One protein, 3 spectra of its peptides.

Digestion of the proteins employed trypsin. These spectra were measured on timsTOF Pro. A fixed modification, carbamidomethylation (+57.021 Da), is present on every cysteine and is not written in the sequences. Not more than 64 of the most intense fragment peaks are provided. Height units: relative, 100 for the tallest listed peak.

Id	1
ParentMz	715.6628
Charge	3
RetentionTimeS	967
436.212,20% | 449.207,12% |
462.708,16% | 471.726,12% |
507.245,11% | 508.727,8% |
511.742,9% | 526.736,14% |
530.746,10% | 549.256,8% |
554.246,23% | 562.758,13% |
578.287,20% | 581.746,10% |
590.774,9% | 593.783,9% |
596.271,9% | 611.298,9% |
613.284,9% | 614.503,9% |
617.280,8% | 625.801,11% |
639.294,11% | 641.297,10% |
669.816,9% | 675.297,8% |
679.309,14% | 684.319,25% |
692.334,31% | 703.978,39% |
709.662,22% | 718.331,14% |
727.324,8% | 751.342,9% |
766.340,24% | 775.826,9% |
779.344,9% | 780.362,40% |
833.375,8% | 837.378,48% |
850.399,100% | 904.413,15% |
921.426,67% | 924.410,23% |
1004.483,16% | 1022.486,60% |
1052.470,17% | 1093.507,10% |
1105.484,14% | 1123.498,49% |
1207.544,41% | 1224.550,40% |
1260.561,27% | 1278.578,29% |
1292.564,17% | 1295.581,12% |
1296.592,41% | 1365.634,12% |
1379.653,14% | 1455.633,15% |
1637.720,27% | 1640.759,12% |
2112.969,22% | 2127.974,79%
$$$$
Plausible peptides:
1. SNSRAYSASQATAASNAASSSR | 99%
Peaks accounted for:
850.399,y9
921.426,y10
1022.486,y11
1123.498,b11
837.378,b8
1207.544,b12-NH3
1224.550,b12
692.334,y7
1278.578,b13-NH3
766.340,b7
924.410,b9
709.662,precursor-H2O(3+)
578.287,y6
436.212,y4
1052.470,b10
1004.483,y11-H2O
462.708,b9(2+)
904.413,y10-NH3
1105.484,b11-H2O
526.736,b10(2+)
1379.653,y15
718.331,b15-H2O(2+)
679.309,b6
1295.581,b13
639.294,b13-H2O(2+)
507.245,y5
1093.507,y12
611.298,y13(2+)
511.742,y11(2+)
779.344,y8
775.826,b16-NH3(2+)
833.375,y9-NH3
675.297,y7-NH3
727.324,b15(2+)

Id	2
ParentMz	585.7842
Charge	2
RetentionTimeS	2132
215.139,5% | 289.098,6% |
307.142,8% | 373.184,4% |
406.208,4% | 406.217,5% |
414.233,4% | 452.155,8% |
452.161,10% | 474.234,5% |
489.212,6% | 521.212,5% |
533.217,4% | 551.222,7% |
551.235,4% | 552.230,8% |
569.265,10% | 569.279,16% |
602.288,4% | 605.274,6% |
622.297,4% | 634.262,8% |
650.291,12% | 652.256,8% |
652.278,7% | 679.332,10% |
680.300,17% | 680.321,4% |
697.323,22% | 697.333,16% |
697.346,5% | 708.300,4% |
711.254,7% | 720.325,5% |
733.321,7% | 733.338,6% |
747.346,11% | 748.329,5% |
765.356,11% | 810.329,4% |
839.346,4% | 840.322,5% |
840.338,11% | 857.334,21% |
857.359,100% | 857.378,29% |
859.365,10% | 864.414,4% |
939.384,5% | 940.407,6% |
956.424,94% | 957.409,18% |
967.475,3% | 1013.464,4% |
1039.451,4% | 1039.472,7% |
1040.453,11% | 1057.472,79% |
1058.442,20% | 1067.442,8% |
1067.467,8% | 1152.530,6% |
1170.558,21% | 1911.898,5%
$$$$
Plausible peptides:
1. ITVCQYVCK | 99%
Peaks accounted for:
857.359,y6
956.424,y7
1057.472,y8
1170.558,precursor
680.300,y5-NH3
697.333,y5
569.279,y4
1040.453,y8-NH3
747.346,b6-H2O
765.356,b6
840.338,y6-NH3
452.155,int CQY
307.142,y2
551.222,int VCQY
1039.472,y8-H2O
489.212,int TVCQ
474.234,b4
215.139,b2
748.329,b6-NH3
406.208,y3
864.414,b7
602.288,b5

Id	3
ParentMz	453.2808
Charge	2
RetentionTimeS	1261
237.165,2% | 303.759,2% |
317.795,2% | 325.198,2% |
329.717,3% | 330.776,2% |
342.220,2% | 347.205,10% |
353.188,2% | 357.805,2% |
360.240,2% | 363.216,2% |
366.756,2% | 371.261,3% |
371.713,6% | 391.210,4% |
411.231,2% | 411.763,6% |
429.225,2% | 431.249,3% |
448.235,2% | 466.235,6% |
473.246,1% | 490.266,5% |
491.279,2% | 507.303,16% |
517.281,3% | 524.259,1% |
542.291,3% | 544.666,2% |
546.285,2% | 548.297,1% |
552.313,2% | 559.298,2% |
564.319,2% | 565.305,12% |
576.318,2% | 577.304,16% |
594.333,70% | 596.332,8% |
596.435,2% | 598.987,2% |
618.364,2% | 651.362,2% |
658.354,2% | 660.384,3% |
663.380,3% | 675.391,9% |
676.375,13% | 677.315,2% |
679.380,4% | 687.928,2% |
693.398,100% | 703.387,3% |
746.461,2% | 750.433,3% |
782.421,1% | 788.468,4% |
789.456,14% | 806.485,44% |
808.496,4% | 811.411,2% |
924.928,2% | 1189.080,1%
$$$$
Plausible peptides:
1. VLVSFRGK | 99%
Peaks accounted for:
693.398,y6
594.333,y5
806.485,y7
507.303,y4
577.304,y5-NH3
789.456,y7-NH3
676.375,y6-NH3
347.205,y6(2+)
675.391,y6-H2O
371.713,b7-NH3(2+)
391.210,int SFR
788.468,y7-H2O
576.318,y5-H2O

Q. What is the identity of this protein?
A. Fibroin 2A (A0A8K1SRZ6).